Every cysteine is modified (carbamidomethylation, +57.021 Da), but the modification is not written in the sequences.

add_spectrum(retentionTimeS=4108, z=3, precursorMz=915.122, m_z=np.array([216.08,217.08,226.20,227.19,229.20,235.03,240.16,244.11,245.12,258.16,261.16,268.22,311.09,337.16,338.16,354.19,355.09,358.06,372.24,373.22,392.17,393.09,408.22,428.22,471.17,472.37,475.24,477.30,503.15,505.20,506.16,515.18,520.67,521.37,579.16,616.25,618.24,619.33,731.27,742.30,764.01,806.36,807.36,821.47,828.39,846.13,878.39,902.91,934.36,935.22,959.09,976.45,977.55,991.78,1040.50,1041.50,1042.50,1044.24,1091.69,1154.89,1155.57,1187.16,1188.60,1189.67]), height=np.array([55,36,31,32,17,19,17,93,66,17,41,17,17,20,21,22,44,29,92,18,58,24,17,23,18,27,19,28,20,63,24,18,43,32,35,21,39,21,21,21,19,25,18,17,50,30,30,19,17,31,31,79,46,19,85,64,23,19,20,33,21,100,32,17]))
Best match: NEQPFFLILDELEDPHNLGSIM[Oxidation]R
Match probability: 99%
Chemical formula: C122H187N31O39S
Calculated mass: 2742.3323 Da
Matched intensity: 32%
Bond coverage: 13 of 22
Neutral mass: 2742.344 Da
Peak assignments: a(2) (216.08); b(2) (244.11); b(3)-18 (354.19); b(3) (372.24); b(3) isotope (373.22); y(8)^2 (472.37); y(5) (579.16); b(5) (616.25); y(13)^2 (764.01); y(7) (806.36); y(14)^2 (821.47); y(15)^2 (878.39); y(16)^2 (934.36); y(9) (1040.50); y(9) isotope (1041.50); b(20)^2 (1154.89); y(10) (1155.57)

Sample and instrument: Material from Bacillus subtilis subsp. subtilis NCIB 3610 = ATCC 6051 = DSM 10 was analysed. The sample was digested using trypsin. Fragmentation mode: HCD. Fragments were measured at unit resolution, so match them within 0.5 m/z.